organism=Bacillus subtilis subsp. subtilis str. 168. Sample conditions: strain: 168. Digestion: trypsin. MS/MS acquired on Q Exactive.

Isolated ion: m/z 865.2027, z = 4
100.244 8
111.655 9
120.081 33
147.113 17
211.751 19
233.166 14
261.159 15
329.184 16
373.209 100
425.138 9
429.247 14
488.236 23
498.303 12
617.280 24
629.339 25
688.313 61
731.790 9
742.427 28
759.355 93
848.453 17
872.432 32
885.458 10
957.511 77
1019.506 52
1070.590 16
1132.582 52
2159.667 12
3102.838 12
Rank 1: DRIIMLGSAIDDNVANSIVSQLLFLAAEDPEK (confidence 90%)
Modified residues: none; Monoisotopic mass: 3456.7810 Da; Matched intensity: 85%; Bond coverage: 14 of 31; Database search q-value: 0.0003; Protein: ATP-dependent Clp protease proteolytic subunit (clpP, P80244); Protein positions: 27-58; Measured neutral mass: 3456.782 Da
Labelled peaks: imm(F) 120.081, y1 147.113, LF-CO internal 233.166, LF internal 261.159, SQL internal 329.184, y3 373.209, y4 488.236, b4 498.303, y5 617.280, b5 629.339, y6 688.313, b6 742.427, y7 759.355, y8 872.432, b9 957.511, y9 1019.506, b10 1070.590, y10 1132.582